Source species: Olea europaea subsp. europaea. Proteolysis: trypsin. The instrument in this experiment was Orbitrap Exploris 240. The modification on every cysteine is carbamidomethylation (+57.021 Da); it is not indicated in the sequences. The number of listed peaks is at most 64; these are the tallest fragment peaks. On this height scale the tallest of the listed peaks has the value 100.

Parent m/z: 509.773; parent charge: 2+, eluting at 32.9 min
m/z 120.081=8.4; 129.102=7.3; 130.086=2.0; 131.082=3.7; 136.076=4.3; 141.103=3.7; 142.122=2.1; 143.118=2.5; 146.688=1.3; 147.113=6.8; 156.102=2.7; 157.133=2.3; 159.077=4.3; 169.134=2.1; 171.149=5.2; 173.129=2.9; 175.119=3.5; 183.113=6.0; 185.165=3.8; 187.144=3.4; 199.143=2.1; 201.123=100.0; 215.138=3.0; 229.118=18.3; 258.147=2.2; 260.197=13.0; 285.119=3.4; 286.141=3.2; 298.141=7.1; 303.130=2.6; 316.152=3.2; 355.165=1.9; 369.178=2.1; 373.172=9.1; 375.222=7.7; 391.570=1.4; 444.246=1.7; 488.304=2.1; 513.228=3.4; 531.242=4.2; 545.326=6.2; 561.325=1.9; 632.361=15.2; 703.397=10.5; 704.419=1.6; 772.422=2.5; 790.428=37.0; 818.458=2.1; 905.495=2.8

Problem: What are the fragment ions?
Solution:
| m/z | ion |
|---|---|
| 129.102 | y1-H2O |
| 130.086 | y1-NH3 |
| 131.082 | int. SA-CO |
| 147.113 | y1 |
| 159.077 | int. SA |
| 201.123 | a2 |
| 229.118 | b2 |
| 258.147 | int. SGI |
| 260.197 | y2 |
| 286.141 | int. GID |
| 298.141 | b3-H2O |
| 303.130 | int. SASG |
| 316.152 | b3 |
| 369.178 | b4-H2O |
| 373.172 | int. SGID |
| 375.222 | y3 |
| 488.304 | y4 |
| 513.228 | b6-H2O |
| 531.242 | b6 |
| 545.326 | y5 |
| 632.361 | y6 |
| 703.397 | y7 |
| 772.422 | y8-H2O |
| 790.428 | y8 |

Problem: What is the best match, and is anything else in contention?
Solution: DLSASGIDLK
Match probability: 0.99

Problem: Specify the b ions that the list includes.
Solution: b2, b3 and b6.

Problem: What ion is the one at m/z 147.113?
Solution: The identity of the m/z 147.113 peak is y1: the last residue (K), charge 1+.

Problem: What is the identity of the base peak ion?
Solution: m/z 201.123 is identified as a2, representing the first 2 residues (DL), charge 1+, minus CO.